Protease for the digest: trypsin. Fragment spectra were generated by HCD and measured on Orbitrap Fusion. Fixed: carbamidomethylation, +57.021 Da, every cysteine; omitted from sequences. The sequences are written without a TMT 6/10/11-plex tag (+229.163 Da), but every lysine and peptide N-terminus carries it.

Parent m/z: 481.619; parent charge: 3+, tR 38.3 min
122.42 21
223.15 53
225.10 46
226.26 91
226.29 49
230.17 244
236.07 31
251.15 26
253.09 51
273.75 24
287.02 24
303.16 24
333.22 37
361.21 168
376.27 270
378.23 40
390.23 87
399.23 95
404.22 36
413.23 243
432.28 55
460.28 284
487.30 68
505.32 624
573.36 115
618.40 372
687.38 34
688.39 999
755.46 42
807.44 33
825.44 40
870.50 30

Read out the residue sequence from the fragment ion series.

Charge 3+ and m/z 481.619 put the neutral mass of the precursor at 1441.835 Da.

y-ion ladder, read starting at the C-terminus, from H2O plus a proton (19.018):
y1 376.27: +357.25 = K(+229.16)
y2 505.32: +129.05 = E
y3 618.40: +113.08 = L/I
y4 755.46: +137.06 = H
From the final y ion to the whole peptide (MH+): 687.38 = a gap, not read here

b ladder as read from the N-terminus, with a proton (1.007) as the base:
b1 361.21: +360.20 = M with the terminal +229.16
b2 460.28: +99.07 = V
b3 573.36: +113.08 = L/I
b4 688.39: +115.03 = a mass that would fit D
b5 825.44: +137.05 = H
From the final b ion to the whole peptide (MH+ minus water): 599.39 = a gap, not read here

So far the sequence reads MVL<gap 115.03>HLEK, with masses in place of the unread parts. L is written for L/I.

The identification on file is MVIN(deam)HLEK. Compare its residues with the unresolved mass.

115.03 = N(deam) (calculated 115.027)
The peptide's calculated mass is 1441.837 Da.

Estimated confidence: high, 99%
Assigned peaks: 376.27: y1, 505.32: y2, 618.40: y3, 755.46: y4, 378.23: y4²⁺, 361.21: b1, 460.28: b2, 573.36: b3, 688.39: b4, 825.44: b5, 413.23: b5²⁺, 487.30: y2-H2O, 807.44: b5-H2O, 404.22: b5-H2O²⁺, 333.22: a1, 432.28: a2, 223.15: HL-CO internal, 225.10: N(deam)H-CO internal, 251.15: HL internal, 253.09: N(deam)H internal, 230.17: tag ion